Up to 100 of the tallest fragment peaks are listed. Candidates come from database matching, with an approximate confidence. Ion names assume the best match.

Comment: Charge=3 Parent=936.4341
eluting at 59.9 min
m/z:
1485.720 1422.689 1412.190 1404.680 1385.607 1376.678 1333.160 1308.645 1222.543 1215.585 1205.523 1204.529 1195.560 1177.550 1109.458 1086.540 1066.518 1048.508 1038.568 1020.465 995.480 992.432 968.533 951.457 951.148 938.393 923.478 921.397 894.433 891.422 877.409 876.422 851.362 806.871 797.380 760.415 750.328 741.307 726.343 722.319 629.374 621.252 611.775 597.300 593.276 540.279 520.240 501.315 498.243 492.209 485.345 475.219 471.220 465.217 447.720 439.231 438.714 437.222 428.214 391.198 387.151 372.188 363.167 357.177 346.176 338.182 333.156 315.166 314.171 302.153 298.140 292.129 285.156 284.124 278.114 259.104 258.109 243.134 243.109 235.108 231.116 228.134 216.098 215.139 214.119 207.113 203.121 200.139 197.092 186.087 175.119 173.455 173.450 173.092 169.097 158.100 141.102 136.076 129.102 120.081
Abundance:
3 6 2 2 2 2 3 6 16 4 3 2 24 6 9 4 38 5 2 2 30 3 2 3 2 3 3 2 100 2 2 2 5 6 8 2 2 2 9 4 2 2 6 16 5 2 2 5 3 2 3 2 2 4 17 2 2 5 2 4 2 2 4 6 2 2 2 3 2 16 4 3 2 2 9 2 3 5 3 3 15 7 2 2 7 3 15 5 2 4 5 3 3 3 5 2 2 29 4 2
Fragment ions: y1 +R (175.12) | y2 +Y (338.18) | y3 +T (439.23) | y4 +T (540.28) | y5 +G (597.30) | y6 +E (726.34) | y7 +A (797.38) | y8 +P (894.43) | y8(2+) (447.72) | y9 +T (995.48) | y9(2+) (498.24) | y10 +A (1066.52) | y11 +E (1195.56) | y12 +L (1308.65) | y13 +N (1422.69) | b2 +MV (231.12) | b3 +A (302.15) | b4 +Y (465.22) | b5 +Q (593.28) | b6 +E (722.32) | b7 +E (851.36) | b8 +S (938.39) | b10 +GN (1109.46) | b11 +L (1222.54) | b12 +Y (1385.61) | y8-H2O (876.42) | y8-NH3 (877.41) | y8-H2O(2+) (438.71) | y10-H2O (1048.51) | y11-H2O (1177.55) | y13-H2O (1404.68) | b11-H2O (1204.53) | b11-NH3 (1205.52) | a2 (203.12) | a4 (437.22) | int PA-CO (141.10) | int PA (169.10) | int AT (173.09) | int NL-CO (200.14) | int AY-CO (207.11) | int LE-CO (215.14) | int NL (228.13) | int AY (235.11) | int LE (243.13) | int QE (258.11) | int SGN (259.10) | int YN (278.11) | int GNL (285.16) | int YQ (292.13) | int PAE (298.14) | int LEA (314.17) | int NLE (357.18) | int AYQ (363.17) | int SGNL (372.19) | int QEE (387.15) | int NLY (391.20) | int NLEA (428.21) | int AYQE (492.21) | int YNLE (520.24) | Imm-Y (136.08)
Best hit: MVAYQEESGNLYNLEATPAEGTTYR
Estimated confidence: confident, 99%
Modified residues: none
Formula: C121H183N31O44S
Theoretical neutral mass: 2806.2756 Da
Mass error: +1.7 ppm
Backbone bonds with an ion: 22 of 24
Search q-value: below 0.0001
Organism: Sulfurospirillum multivorans
Measured neutral mass: 2806.280 Da
Order not shown by the fragments: M1-V2, G9-N10

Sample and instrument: The study covers Sulfurospirillum multivorans and Sulfurospirillum cavolei NBRC 109482. The digestion used trypsin. Instrument and fragmentation method: Orbitrap Fusion, HCD.